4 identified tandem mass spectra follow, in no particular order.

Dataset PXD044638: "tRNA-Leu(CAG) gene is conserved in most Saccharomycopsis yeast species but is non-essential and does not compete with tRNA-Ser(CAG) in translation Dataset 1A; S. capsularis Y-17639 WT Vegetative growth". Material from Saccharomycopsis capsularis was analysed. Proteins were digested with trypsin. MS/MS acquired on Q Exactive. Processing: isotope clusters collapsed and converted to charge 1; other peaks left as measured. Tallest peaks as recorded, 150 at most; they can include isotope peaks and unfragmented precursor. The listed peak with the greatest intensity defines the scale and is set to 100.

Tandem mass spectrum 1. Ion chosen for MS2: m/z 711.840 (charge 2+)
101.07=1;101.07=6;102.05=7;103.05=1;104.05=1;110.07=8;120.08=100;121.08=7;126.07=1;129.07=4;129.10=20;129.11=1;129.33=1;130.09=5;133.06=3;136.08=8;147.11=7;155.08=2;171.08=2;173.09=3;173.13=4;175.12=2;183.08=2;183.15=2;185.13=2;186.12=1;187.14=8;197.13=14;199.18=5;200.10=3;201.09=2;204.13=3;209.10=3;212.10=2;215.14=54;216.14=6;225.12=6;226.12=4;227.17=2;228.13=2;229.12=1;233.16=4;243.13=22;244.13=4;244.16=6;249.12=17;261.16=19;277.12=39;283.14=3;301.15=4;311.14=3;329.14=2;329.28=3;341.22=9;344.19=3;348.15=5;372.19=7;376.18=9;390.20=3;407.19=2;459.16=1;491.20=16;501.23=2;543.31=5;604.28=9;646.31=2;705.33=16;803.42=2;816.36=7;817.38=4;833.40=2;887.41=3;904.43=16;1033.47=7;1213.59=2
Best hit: FLDLDSNVEEGGK (0.90)
Explained peaks:
y1: 147.11
y2: 204.13
y4: 390.20
b2: 261.16
b3: 376.18
b5: 604.28
b8: 904.43
b9: 1033.47
y1-H2O: 129.10
y1-NH3: 130.09
y2-H2O: 186.12
y4-H2O: 372.19
y5-H2O: 501.23
y6-NH3^2+: 301.15
b8-NH3: 887.41
a2: 233.16
immonium E: 102.05
immonium F: 120.08
immonium F iso1: 121.08

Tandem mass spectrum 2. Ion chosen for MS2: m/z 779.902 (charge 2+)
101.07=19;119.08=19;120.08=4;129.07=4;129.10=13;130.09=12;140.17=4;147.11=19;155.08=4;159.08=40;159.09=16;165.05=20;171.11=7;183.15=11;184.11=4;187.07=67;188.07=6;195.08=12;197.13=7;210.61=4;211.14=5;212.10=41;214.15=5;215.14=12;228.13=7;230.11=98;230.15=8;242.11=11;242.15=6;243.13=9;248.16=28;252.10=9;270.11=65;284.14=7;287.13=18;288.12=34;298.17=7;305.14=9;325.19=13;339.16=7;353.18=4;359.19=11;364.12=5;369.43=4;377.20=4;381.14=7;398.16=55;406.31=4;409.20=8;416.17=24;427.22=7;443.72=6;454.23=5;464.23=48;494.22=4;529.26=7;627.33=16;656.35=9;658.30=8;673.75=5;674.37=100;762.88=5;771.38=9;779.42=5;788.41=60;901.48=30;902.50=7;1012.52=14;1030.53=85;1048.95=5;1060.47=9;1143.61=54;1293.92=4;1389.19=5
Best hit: DATQIEINPLSETK (0.99)
Explained peaks:
y1: 147.11
y2: 248.16
y3: 377.20
y4: 464.23
y6: 674.37
y7: 788.41
y8: 901.48
y9: 1030.53
y10: 1143.61
b2: 187.07
b3: 288.12
b4: 416.17
b5: 529.26
b6: 658.30
b7: 771.38
y1-H2O: 129.10
y1-NH3: 130.09
y2-H2O: 230.15
y3-H2O: 359.19
y6-H2O: 656.35
y9-H2O: 1012.52
y11-H2O^2+: 627.33
b3-H2O: 270.11
b4-H2O: 398.16
a2: 159.08
int PL-CO: 183.15
int NP-CO: 184.11
int PL: 211.14
int NP: 212.10
int QI-CO: 214.15
int IE-CO: 215.14
int IN: 228.13
int TQ: 230.11
int QI: 242.15
int IE: 243.13
int PLS: 298.17
int INP: 325.19
int PLSE: 427.22
int EINP: 454.23
immonium Q: 101.07
b2 iso1: 188.07

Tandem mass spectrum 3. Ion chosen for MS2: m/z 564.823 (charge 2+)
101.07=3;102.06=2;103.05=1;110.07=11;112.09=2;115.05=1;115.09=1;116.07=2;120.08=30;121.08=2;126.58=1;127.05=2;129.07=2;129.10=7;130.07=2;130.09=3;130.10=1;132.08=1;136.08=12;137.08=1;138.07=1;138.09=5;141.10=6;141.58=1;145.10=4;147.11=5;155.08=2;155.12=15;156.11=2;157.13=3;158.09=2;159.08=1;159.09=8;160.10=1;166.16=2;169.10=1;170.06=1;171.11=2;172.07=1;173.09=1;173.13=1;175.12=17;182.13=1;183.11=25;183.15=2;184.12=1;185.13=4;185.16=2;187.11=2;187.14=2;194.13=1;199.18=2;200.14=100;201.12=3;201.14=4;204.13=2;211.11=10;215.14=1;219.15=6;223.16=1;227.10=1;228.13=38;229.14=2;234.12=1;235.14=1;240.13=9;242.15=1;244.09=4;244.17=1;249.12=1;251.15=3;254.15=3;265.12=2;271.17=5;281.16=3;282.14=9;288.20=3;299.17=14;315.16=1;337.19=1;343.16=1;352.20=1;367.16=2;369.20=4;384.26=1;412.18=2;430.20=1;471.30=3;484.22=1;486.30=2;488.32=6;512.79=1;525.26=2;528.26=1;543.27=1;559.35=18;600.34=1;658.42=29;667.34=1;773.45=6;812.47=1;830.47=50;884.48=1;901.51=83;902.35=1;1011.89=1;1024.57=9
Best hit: NLAGDVASIIR (0.99)
Explained peaks:
y1: 175.12
y2: 288.20
y4: 488.32
y5: 559.35
y6: 658.42
y7: 773.45
y8: 830.47
y9: 901.51
b2: 228.13
b3: 299.17
y1-NH3: 158.09
y3-NH3: 384.26
y8-H2O: 812.47
y9-NH3: 884.48
b2-NH3: 211.11
b3-H2O: 281.16
b3-NH3: 282.14
a2: 200.14
a3: 271.17
int AG-CO: 101.07
int AG: 129.07
int LA-CO: 157.13
int VA: 171.11
int SI-CO: 173.13
int SI-H2O: 183.11
int LA: 185.13
int SI: 201.12
int LAG: 242.15
int AGD: 244.09
int AGDV: 343.16
immonium R-NH3: 112.09
int SI-H2O iso1: 184.12
a2 iso1: 201.14
b2 iso1: 229.14

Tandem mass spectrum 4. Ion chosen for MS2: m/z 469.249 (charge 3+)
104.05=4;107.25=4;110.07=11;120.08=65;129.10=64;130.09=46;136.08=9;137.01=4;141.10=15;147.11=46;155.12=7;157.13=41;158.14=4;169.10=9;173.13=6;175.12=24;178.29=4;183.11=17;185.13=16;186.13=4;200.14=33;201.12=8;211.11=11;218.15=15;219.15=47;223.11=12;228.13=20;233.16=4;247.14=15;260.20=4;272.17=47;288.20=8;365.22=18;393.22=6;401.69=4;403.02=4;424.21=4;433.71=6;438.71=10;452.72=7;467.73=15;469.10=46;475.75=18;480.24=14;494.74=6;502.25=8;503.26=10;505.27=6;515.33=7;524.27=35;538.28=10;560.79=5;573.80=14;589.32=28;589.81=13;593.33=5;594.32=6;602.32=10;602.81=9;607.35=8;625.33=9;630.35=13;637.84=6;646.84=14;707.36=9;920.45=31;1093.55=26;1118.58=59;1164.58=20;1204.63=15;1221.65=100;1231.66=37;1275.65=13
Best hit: INLDDKNLDFAK (0.99)
Explained peaks:
y1: 147.11
y2: 218.15
y3: 365.22
y3^2+: 183.11
y4: 480.24
y5: 593.33
y6: 707.36
y8^2+: 475.75
y10^2+: 589.81
y11^2+: 646.84
b2: 228.13
y1-H2O: 129.10
y1-NH3: 130.09
y2-NH3: 201.12
y9-H2O^2+: 524.27
b2-NH3: 211.11
a2: 200.14
immonium F: 120.08